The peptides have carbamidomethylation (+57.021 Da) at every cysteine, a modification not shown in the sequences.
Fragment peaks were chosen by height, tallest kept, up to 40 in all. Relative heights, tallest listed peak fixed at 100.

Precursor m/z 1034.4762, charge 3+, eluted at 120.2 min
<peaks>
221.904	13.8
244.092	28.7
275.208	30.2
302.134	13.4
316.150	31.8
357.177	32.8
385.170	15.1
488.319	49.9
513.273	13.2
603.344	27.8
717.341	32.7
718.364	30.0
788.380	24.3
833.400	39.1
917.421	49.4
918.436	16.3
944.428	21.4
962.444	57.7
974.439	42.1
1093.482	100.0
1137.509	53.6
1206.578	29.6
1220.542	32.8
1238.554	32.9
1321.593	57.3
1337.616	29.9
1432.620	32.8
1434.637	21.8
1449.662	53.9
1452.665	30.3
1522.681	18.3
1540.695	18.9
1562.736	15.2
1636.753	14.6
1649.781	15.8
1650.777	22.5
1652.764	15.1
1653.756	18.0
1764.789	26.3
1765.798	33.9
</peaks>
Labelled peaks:
mz,ion
275.208,y2 +KK
488.319,y5 +GGV
603.344,y6 +D
718.364,y7 +D
833.400,y8 +D
962.444,y9 +E
1093.482,y10 +M
1206.578,y11 +I
1321.593,y12 +D
1449.662,y13 +Q
1562.736,y14 +L
1649.781,y15 +S
1764.789,y16 +D
717.341,b7
788.380,b8 +A
917.421,b9 +E
974.439,b10 +G
1137.509,b11 +Y
1238.554,b12 +T
1337.616,b13 +V
1452.665,b14 +D
1652.764,b16 +SL
944.428,y9-H2O
1432.620,y13-NH3
513.273,b5-H2O
1220.542,b12-H2O
1434.637,b14-H2O
244.092,int. QD
302.134,int. ATE
316.150,int. TVD
357.177,int. LQD
1650.777,y15 iso1
1653.756,b16 iso1
1765.798,y16 iso1
Possible identities:
1) KATETADAEGYTVDSLQDIMEDDDGGVKK [99%]
Molecular formula: C128H205N33O54S | Bonds covered: 19 of 28 | From protein: Uncharacterized protein (LtaPh_2706400, A0A640KK59) | Location: 863-891 | Taxon: Leishmania tarentolae | Neutral mass: 3100.407 Da

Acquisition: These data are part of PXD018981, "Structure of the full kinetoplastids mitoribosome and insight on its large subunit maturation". The study's record names Leishmania tarentolae and Trypanosoma cruzi cruzi. The digestion used trypsin. Instrument used: Q Exactive.